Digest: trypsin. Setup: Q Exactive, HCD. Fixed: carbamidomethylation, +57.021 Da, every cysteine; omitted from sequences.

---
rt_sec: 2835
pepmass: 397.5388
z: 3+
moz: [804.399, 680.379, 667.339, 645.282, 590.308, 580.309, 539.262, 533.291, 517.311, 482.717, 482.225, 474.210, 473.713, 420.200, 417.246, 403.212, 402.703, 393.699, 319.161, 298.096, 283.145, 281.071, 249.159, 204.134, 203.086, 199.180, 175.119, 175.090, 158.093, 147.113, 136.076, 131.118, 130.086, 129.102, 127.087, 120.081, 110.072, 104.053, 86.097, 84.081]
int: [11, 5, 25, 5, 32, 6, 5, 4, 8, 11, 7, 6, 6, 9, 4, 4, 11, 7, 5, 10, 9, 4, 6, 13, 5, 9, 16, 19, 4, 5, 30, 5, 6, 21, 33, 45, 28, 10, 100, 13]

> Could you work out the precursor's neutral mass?
Multiplying (m/z − 1.00728) by 3 gives a neutral mass of 1189.595 Da.

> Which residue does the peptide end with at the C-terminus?
That is arginine (R).

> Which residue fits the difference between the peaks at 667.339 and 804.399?
A residue mass of 137.059, that of histidine (H), matches the observed gap of 137.060.

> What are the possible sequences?
1. IICHSYLER (99%)

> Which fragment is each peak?
86.097  imm(L/I)
110.072  imm(H)
136.076  imm(Y)
158.093  y1-NH3
175.119  y1
199.180  a2
298.096  int CH
393.699  y6-H2O^2
402.703  y6^2
417.246  y3
473.713  y7-H2O^2
474.210  y7-NH3^2
482.717  y7^2
539.262  y8^2
580.309  y4
667.339  y5
804.399  y6

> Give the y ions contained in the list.
y1, y3, y4, y5, y6, y7 and y8.

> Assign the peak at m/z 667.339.
Ion: y5. m/z: 667.339. Corresponds to the last 5 residues (SYLER), charge 1+.